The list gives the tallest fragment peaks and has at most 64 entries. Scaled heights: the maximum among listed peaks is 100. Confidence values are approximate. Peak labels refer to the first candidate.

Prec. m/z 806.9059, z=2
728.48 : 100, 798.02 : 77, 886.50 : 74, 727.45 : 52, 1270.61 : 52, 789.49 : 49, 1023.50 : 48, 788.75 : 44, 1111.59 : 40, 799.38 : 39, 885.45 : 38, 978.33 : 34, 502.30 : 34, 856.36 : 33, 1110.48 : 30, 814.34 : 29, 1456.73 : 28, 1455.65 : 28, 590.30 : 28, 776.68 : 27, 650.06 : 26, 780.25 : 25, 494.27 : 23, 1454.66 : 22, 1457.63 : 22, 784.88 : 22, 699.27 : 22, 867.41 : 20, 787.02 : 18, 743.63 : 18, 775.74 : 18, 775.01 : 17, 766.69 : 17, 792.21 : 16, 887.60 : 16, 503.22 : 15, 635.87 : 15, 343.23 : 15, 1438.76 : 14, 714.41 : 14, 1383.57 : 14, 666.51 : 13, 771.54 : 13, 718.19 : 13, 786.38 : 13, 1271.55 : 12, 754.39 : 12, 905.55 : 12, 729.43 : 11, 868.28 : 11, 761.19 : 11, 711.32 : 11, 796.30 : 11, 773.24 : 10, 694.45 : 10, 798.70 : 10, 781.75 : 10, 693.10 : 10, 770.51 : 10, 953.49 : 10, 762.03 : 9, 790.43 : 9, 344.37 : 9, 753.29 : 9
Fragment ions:
y4: 502.30
y6: 728.48
y7: 799.38
y8: 886.50
y9: 1023.50
y10: 1110.48
y11: 1270.61
y11²⁺: 635.87
b1: 343.23
b3: 590.30
b4: 727.45
b5: 814.34
b6: 885.45
b8: 1111.59
b11: 1438.76
b6-H2O: 867.41
a5: 786.38
precursor-H2O²⁺: 798.02
y6 iso1: 729.43
b6-H2O iso1: 868.28
y8 iso1: 887.60
y11 iso1: 1271.55
Best match: [TMT6plex]-IC[Carbamidomethyl]SHSAPEQQAR
Estimated probability: 99%
Mods: a TMT 6/10/11-plex tag on the N-terminus and carbamidomethylation on C2; Formula: C63[13C]4H110N21[15N]O22S; Mass error: -1.1 ppm; Backbone bonds with an ion: 8 of 11; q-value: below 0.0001; Protein: Surfeit locus protein 6 (SURF6, O75683); Protein positions: 18-29; Species: Homo sapiens

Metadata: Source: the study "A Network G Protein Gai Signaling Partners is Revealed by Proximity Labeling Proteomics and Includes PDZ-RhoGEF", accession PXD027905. Species: Homo sapiens. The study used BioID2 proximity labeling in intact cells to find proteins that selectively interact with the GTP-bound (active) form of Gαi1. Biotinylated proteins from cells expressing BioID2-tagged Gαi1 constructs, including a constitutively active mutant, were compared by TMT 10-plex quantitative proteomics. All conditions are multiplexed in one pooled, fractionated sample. The protein sample was treated with trypsin for digestion. Mass spectrometer: Orbitrap Fusion. Fragmentation method: CID. MS2 resolution: low (0.5 m/z tolerance).